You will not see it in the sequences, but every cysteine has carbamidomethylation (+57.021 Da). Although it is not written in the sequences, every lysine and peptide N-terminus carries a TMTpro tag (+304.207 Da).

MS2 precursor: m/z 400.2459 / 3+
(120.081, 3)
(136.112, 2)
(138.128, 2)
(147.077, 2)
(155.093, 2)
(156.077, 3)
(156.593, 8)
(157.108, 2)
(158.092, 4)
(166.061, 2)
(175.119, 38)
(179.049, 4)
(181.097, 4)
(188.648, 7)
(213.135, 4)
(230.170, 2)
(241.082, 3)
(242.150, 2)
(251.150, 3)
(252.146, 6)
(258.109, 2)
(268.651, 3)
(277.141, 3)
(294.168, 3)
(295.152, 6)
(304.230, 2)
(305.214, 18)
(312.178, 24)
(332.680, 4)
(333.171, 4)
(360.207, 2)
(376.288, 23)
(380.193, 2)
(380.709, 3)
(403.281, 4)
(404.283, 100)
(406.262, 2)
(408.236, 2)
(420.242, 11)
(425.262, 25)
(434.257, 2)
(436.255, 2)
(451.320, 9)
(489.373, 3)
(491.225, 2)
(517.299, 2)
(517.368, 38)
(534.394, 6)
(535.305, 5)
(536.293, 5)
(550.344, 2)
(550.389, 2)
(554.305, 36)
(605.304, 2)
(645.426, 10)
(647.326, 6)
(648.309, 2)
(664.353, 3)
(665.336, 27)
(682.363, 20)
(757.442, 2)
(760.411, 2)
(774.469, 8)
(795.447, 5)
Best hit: VLQEIHR
Est. probability: 95%
Modified residues: only the fixed ones
Calculated monoisotopic mass: 1197.7154 Da
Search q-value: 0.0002
Explained peaks:
175.12	y1
312.18	y2
156.59	y2 2+
425.26	y3
213.14	y3 2+
554.31	y4
682.36	y5
795.45	y6
404.28	b1
517.37	b2
645.43	b3
774.47	b4
157.11	y1-H2O
158.09	y1-NH3
294.17	y2-H2O
295.15	y2-NH3
408.24	y3-NH3
536.29	y4-H2O
268.65	y4-H2O 2+
664.35	y5-H2O
665.34	y5-NH3
332.68	y5-H2O 2+
333.17	y5-NH3 2+
757.44	b4-NH3
376.29	a1
489.37	a2
242.15	internal-LQ
251.15	internal-IH
258.11	internal-QE
380.19	internal-EIH
305.21	intact tag

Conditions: Material from Mus musculus was analysed. Sample details: extract: streptavidin-enriched biotinylated proteins; fraction: fraction 5. The digesting enzyme was trypsin. The data were collected using HCD fragmentation.